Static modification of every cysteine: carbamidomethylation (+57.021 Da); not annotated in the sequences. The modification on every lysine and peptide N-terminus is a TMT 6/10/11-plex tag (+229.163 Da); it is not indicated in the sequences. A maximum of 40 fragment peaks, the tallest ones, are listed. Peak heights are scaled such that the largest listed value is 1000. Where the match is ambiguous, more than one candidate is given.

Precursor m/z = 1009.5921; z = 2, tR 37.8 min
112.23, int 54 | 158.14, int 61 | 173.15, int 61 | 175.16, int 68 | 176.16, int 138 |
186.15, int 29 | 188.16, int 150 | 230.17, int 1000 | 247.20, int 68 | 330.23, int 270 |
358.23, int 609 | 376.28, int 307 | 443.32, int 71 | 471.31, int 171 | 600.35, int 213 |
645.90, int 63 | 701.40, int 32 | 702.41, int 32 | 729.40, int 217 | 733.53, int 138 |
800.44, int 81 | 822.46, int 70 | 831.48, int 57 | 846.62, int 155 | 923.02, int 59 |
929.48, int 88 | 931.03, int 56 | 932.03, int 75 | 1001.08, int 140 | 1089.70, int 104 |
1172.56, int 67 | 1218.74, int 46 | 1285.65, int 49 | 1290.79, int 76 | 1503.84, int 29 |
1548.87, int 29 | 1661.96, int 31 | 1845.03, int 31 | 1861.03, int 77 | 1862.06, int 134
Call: QLEEAENELKK
Confidence: high, 99%
Modified residues: only the fixed ones
Formula: C80[13C]12H155N18[15N]3O28
Monoisotopic mass: 2017.1664 Da
Mass error: +1.6 ppm
Cleavages seen: 9 of 10
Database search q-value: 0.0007
Stretches of unproven order: N7-E8
Matched peaks: 376.28 -> y1; 733.53 -> y2; 846.62 -> y3; 1089.70 -> y5; 1218.74 -> y6; 358.23 -> b1; 471.31 -> b2; 600.35 -> b3; 729.40 -> b4; 800.44 -> b5; 929.48 -> b6; 1172.56 -> b8; 1285.65 -> b9; 701.40 -> y8-NH3^2; 822.46 -> y10-NH3^2; 330.23 -> a1; 443.32 -> a2; 1001.08 -> precursor-NH3^2; 230.17 -> intact tag

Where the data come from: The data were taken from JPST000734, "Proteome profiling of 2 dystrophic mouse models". The sample analysed here came from Mus musculus. Recorded for this sample: strain: C57BL/6 background; material: tibialis anterior muscle; health: mixed: healthy and Duchenne muscular dystrophy models; multiplexed genotypes: wild type, mdx, mdx52 (3 mice each); fraction: IEF fraction 55. Digestion enzyme: trypsin. Acquired on Q Exactive with HCD.